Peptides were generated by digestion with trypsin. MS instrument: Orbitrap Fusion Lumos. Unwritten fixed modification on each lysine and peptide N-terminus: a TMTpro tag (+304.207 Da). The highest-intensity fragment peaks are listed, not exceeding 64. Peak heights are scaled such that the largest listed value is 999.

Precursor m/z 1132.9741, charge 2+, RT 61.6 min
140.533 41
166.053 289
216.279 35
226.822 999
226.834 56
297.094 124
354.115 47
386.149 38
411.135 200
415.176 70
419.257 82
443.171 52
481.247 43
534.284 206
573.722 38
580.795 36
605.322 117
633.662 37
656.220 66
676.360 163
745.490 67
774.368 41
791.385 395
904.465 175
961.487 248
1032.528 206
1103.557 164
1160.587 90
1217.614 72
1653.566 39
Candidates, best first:
1. NDAADLGAAGGM[Oxidation]GGMGGMGGMM[Oxidation], 0.50
2. NDAADLGAAGGMGGM[Oxidation]GGMGGMM[Oxidation], 0.45
What each peak is under the best match:
791.385	b5
166.053	y1
961.487	b7
1032.528	b8
534.284	b2
411.135	y4
904.465	b6
1103.557	b9
676.360	b4
297.094	y2
605.322	b3
1160.587	b10
419.257	b1
1217.614	b11
656.220	y7
354.115	y3